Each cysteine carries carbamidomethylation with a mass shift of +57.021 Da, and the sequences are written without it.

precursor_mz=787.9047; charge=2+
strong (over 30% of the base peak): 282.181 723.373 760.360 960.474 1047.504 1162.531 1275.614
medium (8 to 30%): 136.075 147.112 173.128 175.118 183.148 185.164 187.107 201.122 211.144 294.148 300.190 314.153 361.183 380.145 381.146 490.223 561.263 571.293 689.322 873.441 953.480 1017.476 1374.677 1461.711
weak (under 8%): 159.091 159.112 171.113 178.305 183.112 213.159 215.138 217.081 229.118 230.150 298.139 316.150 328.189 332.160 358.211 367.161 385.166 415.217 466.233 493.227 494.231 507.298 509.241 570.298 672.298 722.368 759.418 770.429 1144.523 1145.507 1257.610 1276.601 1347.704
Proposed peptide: ISVLDSSLAQAEGER
Conf.: 99%
Calculated mass: 1573.7948 Da | Precursor mass error: +0.1 ppm | Backbone bonds with an ion: 13 of 14 | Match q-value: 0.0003 | Observed mass: 1573.795 Da
Explained peaks:
ion	m/z
y1	175.118
y3	361.183
y4	490.223
y5	561.263
y6	689.322
y7	760.360
y8	873.441
y9	960.474
y10	1047.504
y11	1162.531
y12	1275.614
y13	1374.677
y14	1461.711
b2	201.122
b3	300.190
y6-NH3	672.298
y11-H2O	1144.523
y11-NH3	1145.507
y12-H2O	1257.610
b2-H2O	183.112
b3-H2O	282.181
a2	173.128
internal-SV-CO	159.112
internal-VL-CO	185.164
internal-SV	187.107
internal-VL	213.159
internal-LD	229.118
internal-LDS-H2O	298.139
internal-LDS	316.150
internal-VLD	328.189
internal-SVLD	415.217

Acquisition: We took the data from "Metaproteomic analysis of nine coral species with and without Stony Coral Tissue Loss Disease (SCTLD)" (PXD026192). Sample conditions: organism: Dichocoenia stokesii; material: coral nubbin (tissue with skeleton). Proteolysis was carried out with trypsin. Spectrometer: Orbitrap Fusion Lumos.